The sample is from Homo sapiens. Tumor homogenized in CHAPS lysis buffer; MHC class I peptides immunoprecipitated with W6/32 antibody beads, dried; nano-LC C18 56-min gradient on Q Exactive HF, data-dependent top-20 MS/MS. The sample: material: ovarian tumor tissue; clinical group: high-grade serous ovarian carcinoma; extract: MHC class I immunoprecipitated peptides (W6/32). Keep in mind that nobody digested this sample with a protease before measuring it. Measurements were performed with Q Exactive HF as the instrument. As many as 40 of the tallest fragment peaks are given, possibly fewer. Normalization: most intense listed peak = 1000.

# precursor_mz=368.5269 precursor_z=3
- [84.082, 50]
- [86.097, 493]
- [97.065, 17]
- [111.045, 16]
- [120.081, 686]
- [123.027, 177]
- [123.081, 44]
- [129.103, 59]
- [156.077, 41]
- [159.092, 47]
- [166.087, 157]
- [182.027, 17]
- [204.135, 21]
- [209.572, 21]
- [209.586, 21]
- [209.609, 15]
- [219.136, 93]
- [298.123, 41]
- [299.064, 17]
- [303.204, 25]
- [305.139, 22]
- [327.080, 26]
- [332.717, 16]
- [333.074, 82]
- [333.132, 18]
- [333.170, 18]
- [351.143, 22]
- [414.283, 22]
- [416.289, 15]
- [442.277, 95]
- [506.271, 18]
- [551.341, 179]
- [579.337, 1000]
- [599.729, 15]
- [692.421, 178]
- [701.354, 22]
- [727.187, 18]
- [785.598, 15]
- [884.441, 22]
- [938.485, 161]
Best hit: SRVVHIMDF
ID confidence: 98%
Elemental formula: C49H78N14O13S; Intensity explained: 74%; Cleavages seen: 4 of 8; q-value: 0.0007; Source protein: Matrin-3 (MATR3, P43243); Species: Homo sapiens; Order not shown by the fragments: S1-V4, M7-D8
Labelled peaks:
86.10: imm(L/I)
120.08: imm(F)
166.09: y1
414.28: a4
442.28: b4
551.34: a5
579.34: b5
692.42: b6
938.49: b8